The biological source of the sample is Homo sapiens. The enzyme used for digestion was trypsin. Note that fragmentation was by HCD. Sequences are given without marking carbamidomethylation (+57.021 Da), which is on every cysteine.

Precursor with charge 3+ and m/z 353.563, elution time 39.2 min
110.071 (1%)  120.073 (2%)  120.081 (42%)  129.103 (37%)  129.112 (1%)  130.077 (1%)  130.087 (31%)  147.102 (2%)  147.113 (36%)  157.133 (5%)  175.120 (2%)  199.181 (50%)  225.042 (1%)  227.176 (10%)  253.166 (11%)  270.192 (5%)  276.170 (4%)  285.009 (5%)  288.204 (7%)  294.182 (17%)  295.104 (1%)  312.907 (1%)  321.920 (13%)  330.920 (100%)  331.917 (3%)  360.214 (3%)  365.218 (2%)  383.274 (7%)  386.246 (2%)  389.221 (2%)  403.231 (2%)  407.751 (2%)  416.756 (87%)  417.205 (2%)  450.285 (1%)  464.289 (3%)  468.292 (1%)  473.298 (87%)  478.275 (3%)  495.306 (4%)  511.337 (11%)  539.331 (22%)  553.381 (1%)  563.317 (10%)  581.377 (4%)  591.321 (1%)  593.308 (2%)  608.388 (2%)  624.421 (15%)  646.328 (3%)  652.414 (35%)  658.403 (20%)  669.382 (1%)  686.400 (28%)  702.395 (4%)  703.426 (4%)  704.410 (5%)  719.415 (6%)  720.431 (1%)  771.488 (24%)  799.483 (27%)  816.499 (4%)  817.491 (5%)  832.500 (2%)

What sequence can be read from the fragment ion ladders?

Precursor m/z 353.563, charge 3+, neutral mass 1057.667 Da.

The y ladder begins at 19.018 (water plus a proton) and is read from the C-terminus:
y1 147.113: +128.095 = K
y2 294.182: +147.069 = F
y3 365.218: +71.036 = A
y5 563.317: +198.099 = perhaps P + T (order unknown)
y6 719.415: +156.098 = R
y7 832.500: +113.085 = L/I
Subtract the last y ion from the whole peptide (MH+): 226.17 = tentatively L/I + L/I

That gives [226.17 Da]LR[198.099 Da]AFK; these steps do not settle the rest. Read L as L or I.

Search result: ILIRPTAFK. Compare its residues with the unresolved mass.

226.17 Da is IL, whose residues add up to 226.168.
198.099 Da is PT, whose residues add up to 198.100.
Its calculated mass is 1057.665 Da, and the precursor gives 1057.667.

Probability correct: 99%
Marked peaks: {"imm(F)": 120.08, "y1-H2O": 129.10, "imm(R)": 129.11, "y1-NH3": 130.09, "y1": 147.11, "a2": 199.18, "b2": 227.18, "int(IR)": 270.19, "y2-H2O": 276.17, "b5-H2O²⁺": 288.20, "y2": 294.18, "y6²⁺": 360.21, "y3": 365.22, "int(LIR)": 383.27, "y7-H2O²⁺": 407.75, "y7²⁺": 416.76, "y8-H2O²⁺": 464.29, "int(IRPT)": 468.29, "y8²⁺": 473.30, "y5": 563.32, "y6-NH3": 702.40, "y6": 719.42, "y7": 832.50}